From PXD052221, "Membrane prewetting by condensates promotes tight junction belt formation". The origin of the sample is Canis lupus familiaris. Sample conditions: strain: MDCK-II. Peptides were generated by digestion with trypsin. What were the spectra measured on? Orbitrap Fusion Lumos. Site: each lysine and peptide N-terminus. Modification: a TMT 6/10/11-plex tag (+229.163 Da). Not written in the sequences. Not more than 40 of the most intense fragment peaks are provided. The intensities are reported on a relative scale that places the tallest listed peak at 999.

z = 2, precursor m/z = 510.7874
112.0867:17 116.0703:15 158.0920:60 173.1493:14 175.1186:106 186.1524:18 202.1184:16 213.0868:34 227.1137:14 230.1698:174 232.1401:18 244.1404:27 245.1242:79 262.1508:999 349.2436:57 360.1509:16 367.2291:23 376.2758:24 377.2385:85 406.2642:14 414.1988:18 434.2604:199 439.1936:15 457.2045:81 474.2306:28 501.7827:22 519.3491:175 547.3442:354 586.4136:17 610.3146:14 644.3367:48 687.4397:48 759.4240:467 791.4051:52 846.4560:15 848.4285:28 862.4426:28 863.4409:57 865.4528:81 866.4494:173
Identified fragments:
* 175.1186 = y1 +R
* 262.1508 = y2 +S
* 474.2306 = y4 +PD
* 644.3367 = y6 +GL
* 377.2385 = b1 +F
* 434.2604 = b2 +G
* 547.3442 = b3 +L
* 759.4240 = b5 +PD
* 846.4560 = b6 +S
* 158.0920 = y1-17
* 244.1404 = y2-18
* 245.1242 = y2-17
* 360.1509 = y3-17
* 457.2045 = y4-17
* 349.2436 = a1
* 406.2642 = a2
* 519.3491 = a3
* 501.7827 = precursor-18(2+)
* 213.0868 = int(PD)
* 112.0867 = R-17 immonium
* 230.1698 = whole tag
Possible sequences: {"FGLPDSR": "98%"}
Cleavages seen: 5 of 6